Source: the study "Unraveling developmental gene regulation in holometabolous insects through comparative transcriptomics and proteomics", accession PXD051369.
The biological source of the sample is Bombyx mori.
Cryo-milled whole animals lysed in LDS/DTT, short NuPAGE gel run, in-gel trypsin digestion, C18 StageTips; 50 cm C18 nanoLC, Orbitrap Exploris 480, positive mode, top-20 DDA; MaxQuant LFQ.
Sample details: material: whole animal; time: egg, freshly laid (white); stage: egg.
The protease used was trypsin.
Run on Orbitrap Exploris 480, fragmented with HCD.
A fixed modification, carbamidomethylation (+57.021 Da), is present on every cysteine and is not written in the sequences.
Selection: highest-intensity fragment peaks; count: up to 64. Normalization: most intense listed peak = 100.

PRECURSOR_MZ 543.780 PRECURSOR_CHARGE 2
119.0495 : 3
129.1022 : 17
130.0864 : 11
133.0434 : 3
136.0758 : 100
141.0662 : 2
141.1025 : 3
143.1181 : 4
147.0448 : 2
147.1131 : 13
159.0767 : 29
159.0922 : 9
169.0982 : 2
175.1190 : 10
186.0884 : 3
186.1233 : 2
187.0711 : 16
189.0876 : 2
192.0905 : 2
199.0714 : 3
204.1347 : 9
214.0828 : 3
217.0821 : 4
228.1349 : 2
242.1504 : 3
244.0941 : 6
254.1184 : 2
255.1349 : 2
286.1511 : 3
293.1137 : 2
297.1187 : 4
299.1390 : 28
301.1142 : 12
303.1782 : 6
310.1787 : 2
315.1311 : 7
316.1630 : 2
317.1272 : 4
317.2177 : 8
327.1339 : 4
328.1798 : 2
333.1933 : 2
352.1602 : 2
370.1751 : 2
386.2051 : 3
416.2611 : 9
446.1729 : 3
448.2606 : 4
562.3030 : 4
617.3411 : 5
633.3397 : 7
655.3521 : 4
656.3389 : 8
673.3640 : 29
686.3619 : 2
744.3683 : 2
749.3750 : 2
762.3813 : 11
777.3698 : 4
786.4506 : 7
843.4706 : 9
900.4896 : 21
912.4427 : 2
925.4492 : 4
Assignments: y1 at 175.12, y2 at 303.18, y3 at 416.26, y5 at 673.36, y6 at 786.45, y7 at 843.47, y8 at 900.49, b2 at 187.07, b3 at 244.09, b4 at 301.11, b9 at 912.44, y2-NH3 at 286.15, y5-H2O at 655.35, y5-NH3 at 656.34, y5-H2O(2+) at 328.18, a2 at 159.08, AGG internal at 186.09, GGL internal at 228.13
Candidates:
* DAGGLQELQR	99%
Formula: C44H75N15O17
Share of listed intensity explained: 36%
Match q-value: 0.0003
Taxon: Bombyx mori